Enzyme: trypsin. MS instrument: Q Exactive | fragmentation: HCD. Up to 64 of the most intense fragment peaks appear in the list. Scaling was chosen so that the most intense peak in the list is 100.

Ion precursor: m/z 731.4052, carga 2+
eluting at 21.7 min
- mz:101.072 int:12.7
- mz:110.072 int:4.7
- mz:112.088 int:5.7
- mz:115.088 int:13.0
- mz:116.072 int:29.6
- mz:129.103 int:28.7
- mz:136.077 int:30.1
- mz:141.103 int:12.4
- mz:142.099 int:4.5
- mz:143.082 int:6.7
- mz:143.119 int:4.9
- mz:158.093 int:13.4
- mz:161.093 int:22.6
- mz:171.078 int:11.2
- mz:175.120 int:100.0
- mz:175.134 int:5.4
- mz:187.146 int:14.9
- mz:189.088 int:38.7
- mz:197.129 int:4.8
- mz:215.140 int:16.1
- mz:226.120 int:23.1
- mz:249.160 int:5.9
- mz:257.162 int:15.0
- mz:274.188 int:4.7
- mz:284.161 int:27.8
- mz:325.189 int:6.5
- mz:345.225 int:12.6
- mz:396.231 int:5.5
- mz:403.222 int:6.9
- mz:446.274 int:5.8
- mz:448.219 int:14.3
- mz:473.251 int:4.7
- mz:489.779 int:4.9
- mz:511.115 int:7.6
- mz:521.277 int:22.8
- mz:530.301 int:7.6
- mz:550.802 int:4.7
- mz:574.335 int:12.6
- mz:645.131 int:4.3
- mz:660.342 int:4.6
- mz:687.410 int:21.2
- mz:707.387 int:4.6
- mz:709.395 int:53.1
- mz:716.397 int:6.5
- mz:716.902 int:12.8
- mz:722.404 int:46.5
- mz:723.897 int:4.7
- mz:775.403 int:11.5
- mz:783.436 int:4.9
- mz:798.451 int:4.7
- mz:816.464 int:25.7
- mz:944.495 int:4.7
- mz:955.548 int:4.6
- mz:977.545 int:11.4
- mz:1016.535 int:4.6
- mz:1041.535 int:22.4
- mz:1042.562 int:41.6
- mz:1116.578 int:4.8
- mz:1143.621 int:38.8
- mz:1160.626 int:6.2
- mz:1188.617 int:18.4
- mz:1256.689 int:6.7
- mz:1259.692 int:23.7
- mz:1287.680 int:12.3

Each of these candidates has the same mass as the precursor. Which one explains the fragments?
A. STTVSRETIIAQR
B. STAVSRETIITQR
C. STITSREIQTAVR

C fits best. The number of matched b and y ions is 3 for A, 4 for B and 15 for C.

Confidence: almost certain
Peak identities: Imm-Q = 101.072, Imm-R-NH3 = 112.088, y1-NH3 = 158.093, a2 = 161.093, b2-H2O = 171.078, y1 = 175.120, internal-TI-CO = 187.146, b2 = 189.088, internal-TI-H2O = 197.129, internal-TI = 215.140, y2-NH3 = 257.162, y2 = 274.188, b3-H2O = 284.161, y3 = 345.225, b4 = 403.222, y4 = 446.274, y9++ = 530.301, y5 = 574.335, y6 = 687.410, p-H2O++ = 722.404, b7 = 775.403, y7-H2O = 798.451, y7 = 816.464, y8-NH3 = 955.548, b9 = 1016.535, y9-NH3 = 1042.562, y10-NH3 = 1143.621, y10 = 1160.626, b11 = 1188.617, y11-NH3 = 1256.689, a12 = 1259.692, b12 = 1287.680